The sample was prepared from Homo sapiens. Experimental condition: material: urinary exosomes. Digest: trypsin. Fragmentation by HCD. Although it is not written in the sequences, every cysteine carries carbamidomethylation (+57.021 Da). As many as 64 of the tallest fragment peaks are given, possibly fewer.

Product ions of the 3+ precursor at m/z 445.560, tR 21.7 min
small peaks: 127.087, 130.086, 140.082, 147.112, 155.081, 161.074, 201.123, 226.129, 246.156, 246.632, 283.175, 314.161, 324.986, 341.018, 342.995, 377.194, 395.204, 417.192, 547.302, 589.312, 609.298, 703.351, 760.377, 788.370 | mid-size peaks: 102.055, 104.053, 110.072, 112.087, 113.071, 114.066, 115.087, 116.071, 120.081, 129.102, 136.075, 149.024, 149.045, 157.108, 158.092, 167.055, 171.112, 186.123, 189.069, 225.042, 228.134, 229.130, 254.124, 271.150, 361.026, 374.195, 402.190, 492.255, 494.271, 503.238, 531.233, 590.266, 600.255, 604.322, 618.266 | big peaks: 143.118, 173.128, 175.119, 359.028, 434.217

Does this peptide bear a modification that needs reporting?
None.

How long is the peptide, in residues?
Its length is 12 residues.

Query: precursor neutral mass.
1333.658 Da, calculated as (m/z − 1.00728) × 3.

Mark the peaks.
175.119 y1 | 246.156 y2 | 377.194 y3 | 434.217 y4 | 547.302 y5 | 604.322 y6 | 271.150 b2 | 402.190 b3 | 531.233 b4 | 618.266 b5 | 788.370 b7 | 157.108 y1-H2O | 158.092 y1-NH3 | 229.130 y2-NH3 | 417.192 y4-NH3 | 254.124 b2-NH3 | 600.255 b5-H2O | 374.195 a3 | 503.238 a4 | 590.266 a5 | 760.377 a7 | 228.134 GLG internal | 102.055 Imm-E | 104.053 Imm-M | 112.087 Imm-R-NH3

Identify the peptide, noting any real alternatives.
RNMESIGLGMAR (very strong, 99%)